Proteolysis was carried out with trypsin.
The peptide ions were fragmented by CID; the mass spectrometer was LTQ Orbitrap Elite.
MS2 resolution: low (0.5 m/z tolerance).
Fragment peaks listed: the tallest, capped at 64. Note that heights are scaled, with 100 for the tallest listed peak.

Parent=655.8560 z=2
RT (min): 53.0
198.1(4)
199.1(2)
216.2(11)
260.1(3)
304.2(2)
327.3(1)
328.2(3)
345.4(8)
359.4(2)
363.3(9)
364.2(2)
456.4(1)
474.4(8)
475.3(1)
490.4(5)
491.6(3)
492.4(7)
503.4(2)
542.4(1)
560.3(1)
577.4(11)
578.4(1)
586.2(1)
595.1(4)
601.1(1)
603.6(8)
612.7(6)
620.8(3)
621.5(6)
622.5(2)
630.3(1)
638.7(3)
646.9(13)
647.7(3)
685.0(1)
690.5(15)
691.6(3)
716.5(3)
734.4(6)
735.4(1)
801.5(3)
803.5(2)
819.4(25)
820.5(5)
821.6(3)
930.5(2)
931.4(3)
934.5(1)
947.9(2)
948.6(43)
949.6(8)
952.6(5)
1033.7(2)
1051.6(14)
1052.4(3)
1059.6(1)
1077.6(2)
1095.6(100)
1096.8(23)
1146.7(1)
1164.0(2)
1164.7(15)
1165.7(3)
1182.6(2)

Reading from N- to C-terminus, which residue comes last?
Lysine, written K.

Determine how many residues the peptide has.
Its length is 11 residues.

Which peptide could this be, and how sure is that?
SKFEELSMVLK (99%)

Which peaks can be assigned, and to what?
198.1 b2-H2O | 216.2 b2 | 260.1 y2 | 345.4 b3-H2O | 363.3 b3 | 364.2 b3 iso1 | 474.4 b4-H2O | 490.4 y4 | 492.4 b4 | 577.4 y5 | 578.4 y5 iso1 | 603.6 y10-H2O²⁺ | 646.9 precursor-H2O²⁺ | 690.5 y6 | 691.6 y6 iso1 | 716.5 b6-H2O | 734.4 b6 | 735.4 b6 iso1 | 801.5 y7-H2O | 819.4 y7 | 820.5 y7 iso1 | 930.5 y8-H2O | 934.5 b8-H2O | 948.6 y8 | 949.6 y8 iso1 | 952.6 b8 | 1033.7 b9-H2O | 1051.6 b9 | 1052.4 b9 iso1 | 1095.6 y9 | 1096.8 y9 iso1 | 1164.7 b10 | 1165.7 b10 iso1

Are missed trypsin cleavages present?
1, on the C-terminal side of K2.